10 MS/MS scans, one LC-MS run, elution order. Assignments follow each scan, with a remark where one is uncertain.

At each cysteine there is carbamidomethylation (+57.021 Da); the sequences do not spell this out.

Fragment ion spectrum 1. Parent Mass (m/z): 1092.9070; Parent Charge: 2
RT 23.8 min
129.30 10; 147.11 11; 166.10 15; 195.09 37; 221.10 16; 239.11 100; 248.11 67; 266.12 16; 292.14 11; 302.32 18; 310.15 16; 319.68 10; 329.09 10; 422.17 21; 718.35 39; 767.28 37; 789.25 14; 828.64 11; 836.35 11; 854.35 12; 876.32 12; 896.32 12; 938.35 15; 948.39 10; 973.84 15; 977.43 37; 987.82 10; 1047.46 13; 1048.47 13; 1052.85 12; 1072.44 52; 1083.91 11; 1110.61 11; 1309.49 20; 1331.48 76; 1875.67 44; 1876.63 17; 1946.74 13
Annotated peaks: 147.11: y1 +K, 422.17: y3 +CD, 767.28: y6 +GCQ, 896.32: y7 +E, 1309.49: y11, 1875.67: y16, 938.35: y16++, 1946.74: y17 +A, 973.84: y17++, 239.11: b2 +HT, 310.15: b3 +A, 876.32: b8, 221.10: b2-H2O, 292.14: b3-H2O, 1083.91: prec-H2O++
Call: HTAPTACDGPCVEGCQCDK + a sodium ion in place of a proton (+21.982 Da) (site open) (prob. 0.40)

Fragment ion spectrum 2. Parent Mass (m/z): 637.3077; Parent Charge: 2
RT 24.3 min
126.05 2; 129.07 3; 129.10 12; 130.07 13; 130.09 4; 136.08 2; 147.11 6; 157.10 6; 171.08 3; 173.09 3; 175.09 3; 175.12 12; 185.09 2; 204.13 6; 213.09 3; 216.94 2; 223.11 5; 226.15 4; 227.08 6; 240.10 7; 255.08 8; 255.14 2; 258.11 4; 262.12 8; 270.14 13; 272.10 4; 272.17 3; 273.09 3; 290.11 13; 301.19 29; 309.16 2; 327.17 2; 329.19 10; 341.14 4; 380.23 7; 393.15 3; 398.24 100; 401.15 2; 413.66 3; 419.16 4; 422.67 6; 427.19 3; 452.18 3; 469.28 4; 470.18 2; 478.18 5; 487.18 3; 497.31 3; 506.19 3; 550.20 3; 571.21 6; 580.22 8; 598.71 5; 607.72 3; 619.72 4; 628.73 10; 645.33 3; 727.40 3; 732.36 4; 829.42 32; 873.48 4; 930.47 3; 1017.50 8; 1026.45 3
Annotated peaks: 147.11: y1 +K, 204.13: y2 +G, 301.19: y3 +P, 398.24: y4 +P, 497.31: y5 +V, 727.40: y7 +ET, 290.11: b2 +SW[+15.9949], 419.16: b3 +E, 129.10: y1-H2O, 130.09: y1-NH3, 380.23: y4-H2O, 272.10: b2-H2O, 401.15: b3-H2O, 262.12: a2
Call: SW[+15.9949]EQETVPPGK (prob. 0.75)

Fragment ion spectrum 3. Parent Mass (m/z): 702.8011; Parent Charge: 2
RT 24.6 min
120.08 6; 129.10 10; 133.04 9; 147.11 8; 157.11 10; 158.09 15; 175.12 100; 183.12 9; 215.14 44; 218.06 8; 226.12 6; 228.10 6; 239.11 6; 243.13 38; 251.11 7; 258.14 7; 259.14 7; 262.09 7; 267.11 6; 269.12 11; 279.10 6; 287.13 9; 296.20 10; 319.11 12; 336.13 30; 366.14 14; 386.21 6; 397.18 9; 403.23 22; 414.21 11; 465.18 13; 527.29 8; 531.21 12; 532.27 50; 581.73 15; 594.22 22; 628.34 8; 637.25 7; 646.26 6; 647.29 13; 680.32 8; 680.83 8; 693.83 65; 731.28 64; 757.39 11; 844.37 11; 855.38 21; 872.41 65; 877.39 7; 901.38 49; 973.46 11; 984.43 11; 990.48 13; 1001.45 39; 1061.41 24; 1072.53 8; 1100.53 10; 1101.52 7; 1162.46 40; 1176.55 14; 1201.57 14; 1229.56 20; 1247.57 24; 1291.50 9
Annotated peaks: nothing assigned
Call: unidentified

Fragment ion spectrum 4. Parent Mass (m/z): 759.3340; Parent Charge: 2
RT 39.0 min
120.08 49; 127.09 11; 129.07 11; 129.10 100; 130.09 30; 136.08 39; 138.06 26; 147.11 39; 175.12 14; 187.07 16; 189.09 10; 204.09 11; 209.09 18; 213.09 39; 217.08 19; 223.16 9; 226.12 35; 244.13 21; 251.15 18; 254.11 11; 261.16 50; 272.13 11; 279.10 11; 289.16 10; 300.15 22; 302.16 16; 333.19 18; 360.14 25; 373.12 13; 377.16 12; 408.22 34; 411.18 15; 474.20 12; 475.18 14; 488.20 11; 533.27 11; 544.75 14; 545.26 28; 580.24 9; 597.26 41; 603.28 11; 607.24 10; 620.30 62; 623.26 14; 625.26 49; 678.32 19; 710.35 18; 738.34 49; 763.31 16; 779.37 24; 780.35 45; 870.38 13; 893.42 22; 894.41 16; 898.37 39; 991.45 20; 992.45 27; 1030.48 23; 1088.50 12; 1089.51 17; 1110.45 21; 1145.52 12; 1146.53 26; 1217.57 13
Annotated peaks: 147.11: y1 +K, 261.16: y2 +N, 408.22: y3 +F, 620.30: y5 +PD, 893.42: y7 +LC, 1030.48: y8 +H, 217.08: b2 +TD, 360.14: b3 +E[+14.0157], 488.20: b4 +Q, 625.26: b5 +H, 738.34: b6 +L, 898.37: b7 +C, 1110.45: b9 +PD, 129.10: y1-H2O, 130.09: y1-NH3, 244.13: y2-NH3, 603.28: y5-NH3, 763.31: y6-NH3, 607.24: b5-H2O, 189.09: a2, 597.26: a5, 710.35: a6, 870.38: a7, 213.09: PD internal, 223.16: HL-CO internal, 251.15: HL internal, 254.11: E[+14.0157]Q-H2O internal, 272.13: E[+14.0157]Q internal, 373.12: CPD internal, 411.18: HLC internal, 474.20: PDFN internal, 120.08: F immonium
Call: TDE[+14.0157]QHLCPDFNK (prob. 0.80); TD[+14.0157]EQHLCPDFNK (prob. 0.10)
From protein: Mucin-2 (Fcgbpl1, E9PVG8)
Species: Mus musculus

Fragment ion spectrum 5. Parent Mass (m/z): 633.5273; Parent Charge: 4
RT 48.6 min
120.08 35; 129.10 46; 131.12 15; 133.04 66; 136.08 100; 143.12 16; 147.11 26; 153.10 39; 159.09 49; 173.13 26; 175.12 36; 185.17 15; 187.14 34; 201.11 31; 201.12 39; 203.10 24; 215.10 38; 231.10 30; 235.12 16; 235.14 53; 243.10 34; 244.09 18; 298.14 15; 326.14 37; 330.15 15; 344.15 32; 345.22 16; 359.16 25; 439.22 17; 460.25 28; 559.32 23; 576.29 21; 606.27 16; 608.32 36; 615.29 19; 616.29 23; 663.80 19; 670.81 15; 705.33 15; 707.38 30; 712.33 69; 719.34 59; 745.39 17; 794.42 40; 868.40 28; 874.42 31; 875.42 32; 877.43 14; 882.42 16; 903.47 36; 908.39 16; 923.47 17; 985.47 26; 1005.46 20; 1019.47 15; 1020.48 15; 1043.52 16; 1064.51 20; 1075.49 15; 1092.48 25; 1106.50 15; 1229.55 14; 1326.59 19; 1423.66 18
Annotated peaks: nothing assigned
Call: unassigned

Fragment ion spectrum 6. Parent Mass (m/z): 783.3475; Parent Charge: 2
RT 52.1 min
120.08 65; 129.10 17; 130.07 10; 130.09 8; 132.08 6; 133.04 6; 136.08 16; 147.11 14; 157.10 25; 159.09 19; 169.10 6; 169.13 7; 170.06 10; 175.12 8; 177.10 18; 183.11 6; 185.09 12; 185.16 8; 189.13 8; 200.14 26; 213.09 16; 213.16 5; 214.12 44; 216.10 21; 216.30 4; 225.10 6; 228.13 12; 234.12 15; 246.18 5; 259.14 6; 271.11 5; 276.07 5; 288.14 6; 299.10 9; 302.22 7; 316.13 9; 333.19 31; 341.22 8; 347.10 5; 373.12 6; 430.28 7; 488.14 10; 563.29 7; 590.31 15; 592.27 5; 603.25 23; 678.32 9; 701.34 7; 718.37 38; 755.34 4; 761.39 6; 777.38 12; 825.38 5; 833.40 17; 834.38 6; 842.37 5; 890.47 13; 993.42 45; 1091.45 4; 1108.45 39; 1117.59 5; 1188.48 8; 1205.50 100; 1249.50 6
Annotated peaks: 189.13: y1 +R[+14.0157], 302.22: y2 +L, 430.28: y3 +Q, 590.31: y4 +C, 718.37: y5 +Q, 833.40: y6 +D, 993.42: y7 +C, 1108.45: y8 +D, 1205.50: y9 +P, 603.25: y9++, 157.10: b2 +VG, 214.12: b3 +G, 701.34: y5-NH3, 1188.48: y9-NH3, 129.10: a2, 185.09: PD-CO internal, 213.09: PD internal, 276.07: DC internal, 373.12: PDC internal, 488.14: PDCD internal, 120.08: F immonium, 133.04: C(cam) immonium
Call: VGGFPDCDQCQLR[+14.0157] (prob. 0.90)
From protein: Mucin-2 (Fcgbpl1, E9PVG8)
Species: Mus musculus
Residues whose order the peaks leave open: V1-G2

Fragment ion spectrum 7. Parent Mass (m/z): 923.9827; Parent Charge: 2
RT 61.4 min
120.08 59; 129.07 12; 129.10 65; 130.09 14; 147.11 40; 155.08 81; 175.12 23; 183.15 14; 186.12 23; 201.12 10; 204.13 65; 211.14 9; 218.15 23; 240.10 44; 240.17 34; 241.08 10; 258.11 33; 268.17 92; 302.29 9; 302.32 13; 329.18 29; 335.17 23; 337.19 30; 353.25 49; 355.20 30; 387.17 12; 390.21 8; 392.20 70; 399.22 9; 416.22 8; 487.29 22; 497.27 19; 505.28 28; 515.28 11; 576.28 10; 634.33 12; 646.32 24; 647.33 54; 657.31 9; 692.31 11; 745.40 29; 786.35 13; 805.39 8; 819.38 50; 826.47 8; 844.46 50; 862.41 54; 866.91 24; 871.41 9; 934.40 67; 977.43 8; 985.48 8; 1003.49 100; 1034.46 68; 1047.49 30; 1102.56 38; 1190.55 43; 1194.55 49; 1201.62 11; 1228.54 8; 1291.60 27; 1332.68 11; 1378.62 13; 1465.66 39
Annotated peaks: 147.11: y1 +K, 218.15: y2 +A, 692.31: y6, 805.39: y7 +L, 1003.49: y9 +PT, 1102.56: y10 +V, 1201.62: y11 +V, 1332.68: y12 +M, 186.12: b2 +KG, 329.18: b3 +E[+14.0157], 416.22: b4 +S, 515.28: b5 +V, 646.32: b6 +M, 745.40: b7 +V, 844.46: b8 +V, 129.10: y1-H2O, 130.09: y1-NH3, 201.12: y2-NH3, 985.48: y9-H2O, 497.27: b5-H2O, 487.29: a5, 399.22: PTLS internal, 657.31: PTLSEE internal
Call: KGE[+14.0157]SVMVVPTLSEEEAK (prob. 0.85)
From protein: Peroxiredoxin-6 (Prdx6, O08709)
Species: Mus musculus
Residues whose order the peaks leave open: K1-G2, P9-T10, S12-E15

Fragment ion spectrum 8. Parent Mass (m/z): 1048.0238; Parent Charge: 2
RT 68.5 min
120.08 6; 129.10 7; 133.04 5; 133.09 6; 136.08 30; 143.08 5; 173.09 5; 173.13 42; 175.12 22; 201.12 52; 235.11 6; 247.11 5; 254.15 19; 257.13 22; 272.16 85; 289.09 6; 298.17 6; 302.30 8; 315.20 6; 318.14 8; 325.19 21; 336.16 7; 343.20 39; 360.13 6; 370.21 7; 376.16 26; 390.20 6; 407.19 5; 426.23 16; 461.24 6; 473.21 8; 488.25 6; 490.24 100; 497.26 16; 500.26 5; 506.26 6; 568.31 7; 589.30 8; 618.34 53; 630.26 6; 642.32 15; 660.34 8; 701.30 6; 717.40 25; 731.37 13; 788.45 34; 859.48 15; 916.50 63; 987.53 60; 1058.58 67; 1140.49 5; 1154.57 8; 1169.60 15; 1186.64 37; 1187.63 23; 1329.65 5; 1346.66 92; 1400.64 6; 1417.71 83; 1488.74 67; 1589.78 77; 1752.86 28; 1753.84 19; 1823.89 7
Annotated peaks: 175.12: y1 +R, 490.24: y3 +PW[+31.9898], 618.34: y4 +K, 717.40: y5 +V, 788.45: y6 +A, 859.48: y7 +A, 916.50: y8 +G, 987.53: y9 +A, 1058.58: y10 +A, 1186.64: y11 +Q, 1346.66: y12 +C, 1417.71: y13 +A, 1488.74: y14 +A, 1589.78: y15 +T, 1752.86: y16 +Y, 1823.89: y17 +A, 201.12: b2 +SL, 272.16: b3 +A, 343.20: b4 +A, 506.26: b5 +Y, 376.16: y2-NH3, 473.21: y3-NH3, 1169.60: y11-NH3, 1329.65: y12-NH3, 254.15: b3-H2O, 325.19: b4-H2O, 488.25: b5-H2O, 589.30: b6-H2O, 660.34: b7-H2O, 731.37: b8-H2O, 173.13: a2, 315.20: a4, 143.08: AA internal, 173.09: TA internal, 235.11: AY internal, 289.09: CQ internal, 318.14: AYT-H2O internal, 336.16: AYT internal, 360.13: ACQ internal, 407.19: AAYT internal, 133.04: C(cam) immonium, 136.08: Y immonium
Call: SLAAYTAACQAAGAAVKPW[+31.9898]R (prob. 0.90)
Residues whose order the peaks leave open: S1-L2, P18-W19

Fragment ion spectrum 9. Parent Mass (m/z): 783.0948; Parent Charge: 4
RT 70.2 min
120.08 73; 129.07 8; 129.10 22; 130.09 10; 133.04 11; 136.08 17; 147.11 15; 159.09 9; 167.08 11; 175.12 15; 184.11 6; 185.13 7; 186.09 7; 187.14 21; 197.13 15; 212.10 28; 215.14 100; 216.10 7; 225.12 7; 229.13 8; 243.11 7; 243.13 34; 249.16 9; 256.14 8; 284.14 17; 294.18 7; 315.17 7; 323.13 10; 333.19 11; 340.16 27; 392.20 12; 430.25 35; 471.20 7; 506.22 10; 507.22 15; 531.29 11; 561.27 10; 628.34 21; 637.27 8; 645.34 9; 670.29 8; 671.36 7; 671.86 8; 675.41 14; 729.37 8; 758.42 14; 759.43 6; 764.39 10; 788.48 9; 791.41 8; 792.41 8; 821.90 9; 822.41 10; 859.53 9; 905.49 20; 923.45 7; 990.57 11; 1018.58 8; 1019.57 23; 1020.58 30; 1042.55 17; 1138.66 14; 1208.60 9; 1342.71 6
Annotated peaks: 147.11: y1 +K, 333.19: y2 +W, 430.25: y3 +P, 531.29: y4 +T, 645.34: y5 +N, 758.42: y6 +L, 905.49: y7 +F, 1042.55: y8 +H, 671.36: y11++ +GNK, 764.39: y13++ +AD, 821.90: y14++ +D, 243.13: b2 +EI, 129.10: y1-H2O, 130.09: y1-NH3, 225.12: b2-H2O, 215.14: a2, 184.11: PN-CO internal, 212.10: PN internal, 216.10: NT internal, 243.11: NQ internal, 284.14: PW internal, 340.16: PNQ internal, 120.08: F immonium, 133.04: C(cam) immonium, 159.09: W immonium, 822.41: y14++ iso1
Call: EIFPNQM[+15.9949]SDDCMDADGNKHFLNTPWK picked at isotope +3 (prob. 0.45); EIFPNQMSDDCM[+15.9949]DADGNKHFLNTPWK picked at isotope +3 (prob. 0.45); EIFP[+15.9949]NQMSDDCMDADGNKHFLNTPWK picked at isotope +3 (prob. 0.05)
From protein: Beta-microseminoprotein (Msmb, O08540)
Species: Mus musculus

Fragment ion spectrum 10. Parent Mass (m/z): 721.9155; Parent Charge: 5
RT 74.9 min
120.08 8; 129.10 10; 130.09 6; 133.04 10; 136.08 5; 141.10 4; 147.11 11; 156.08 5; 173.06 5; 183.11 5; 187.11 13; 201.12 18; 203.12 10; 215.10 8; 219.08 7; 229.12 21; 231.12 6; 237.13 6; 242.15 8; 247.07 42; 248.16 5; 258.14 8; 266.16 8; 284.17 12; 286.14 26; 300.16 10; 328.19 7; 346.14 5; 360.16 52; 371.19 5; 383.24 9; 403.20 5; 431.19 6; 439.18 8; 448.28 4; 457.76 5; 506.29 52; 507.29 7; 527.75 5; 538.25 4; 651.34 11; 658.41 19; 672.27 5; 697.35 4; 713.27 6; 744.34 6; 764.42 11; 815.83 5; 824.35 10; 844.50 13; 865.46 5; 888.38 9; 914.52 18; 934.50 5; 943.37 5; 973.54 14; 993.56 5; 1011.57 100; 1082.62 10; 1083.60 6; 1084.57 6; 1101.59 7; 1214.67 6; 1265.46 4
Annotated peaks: 147.11: y1 +K, 284.17: y2 +H, 383.24: y3 +V, 527.75: y9++, 744.34: y13++, 824.35: y14++ +C, 888.38: y16++ +GA, 173.06: b2 +DG, 286.14: b3 +L, 129.10: y1-H2O, 130.09: y1-NH3, 266.16: y2-H2O, 815.83: y14-NH3++, 258.14: a3, 120.08: F immonium, 133.04: C(cam) immonium
Call: DGLLDVMVGDNHAAM[+15.9949]LCGACGNFDGDRNNDVHK picked at isotope +2 (prob. 0.45); DGLLDVM[+15.9949]VGDNHAAMLCGACGNFDGDRNNDVHK picked at isotope +2 (prob. 0.40)
From protein: Mucin-2 (Fcgbpl1, E9PVG8)
Species: Mus musculus

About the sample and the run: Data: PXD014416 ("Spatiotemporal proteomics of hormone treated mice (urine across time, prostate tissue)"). The biological material was derived from Mus musculus. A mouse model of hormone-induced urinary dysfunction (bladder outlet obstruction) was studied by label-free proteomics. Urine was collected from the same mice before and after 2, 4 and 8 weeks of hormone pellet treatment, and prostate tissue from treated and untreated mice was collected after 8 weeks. Conditions of this sample: material: prostate; treatment: untreated; time: 8 weeks. Digestion: trypsin. The fragmentation method was HCD, and the measurements were made on Q Exactive.